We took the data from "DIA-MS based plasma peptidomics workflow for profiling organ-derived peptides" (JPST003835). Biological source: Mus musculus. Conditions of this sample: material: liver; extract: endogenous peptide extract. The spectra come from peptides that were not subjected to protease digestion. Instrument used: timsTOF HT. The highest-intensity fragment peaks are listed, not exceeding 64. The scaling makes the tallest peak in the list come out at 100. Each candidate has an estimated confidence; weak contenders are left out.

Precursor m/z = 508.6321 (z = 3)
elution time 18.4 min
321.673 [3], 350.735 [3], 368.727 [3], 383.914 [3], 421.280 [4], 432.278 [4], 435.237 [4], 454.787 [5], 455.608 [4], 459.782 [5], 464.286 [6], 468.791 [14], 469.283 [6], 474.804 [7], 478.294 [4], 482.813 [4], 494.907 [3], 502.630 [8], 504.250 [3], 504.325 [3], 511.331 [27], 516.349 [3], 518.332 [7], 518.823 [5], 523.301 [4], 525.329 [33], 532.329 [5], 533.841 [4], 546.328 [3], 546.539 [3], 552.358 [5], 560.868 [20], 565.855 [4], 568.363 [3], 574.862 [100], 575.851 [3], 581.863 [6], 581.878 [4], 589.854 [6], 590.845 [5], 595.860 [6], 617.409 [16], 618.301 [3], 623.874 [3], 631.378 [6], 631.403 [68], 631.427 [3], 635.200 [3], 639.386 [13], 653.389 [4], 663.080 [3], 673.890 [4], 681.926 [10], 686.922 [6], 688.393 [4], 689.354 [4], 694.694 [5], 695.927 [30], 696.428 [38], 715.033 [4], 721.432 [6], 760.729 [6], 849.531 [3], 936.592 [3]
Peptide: LSVKAKTAHIVLED
Estimated probability: 85%
Calculated mass: 1522.8719 Da | Mass error: +1.7 ppm | From protein: Carbamoyl-phosphate synthase [ammonia], mitochondrial (Cps1, Q8C196) | Residues: 39-52 | Neutral mass: 1522.874 Da | Order not shown by the fragments: L1-H9
Peaks accounted for:
- b9^2, 468.791
- b10^2 +I, 525.329
- b11^2 +V, 574.862
- b12^2 +L, 631.403
- b13^2 +E, 695.927
- y12-H2O^2, 653.389
- b9-H2O^2, 459.782
- b11-H2O^2, 565.855
- b13-H2O^2, 686.922
- precursor-H2O^3, 502.630
- b13^2 iso1, 696.428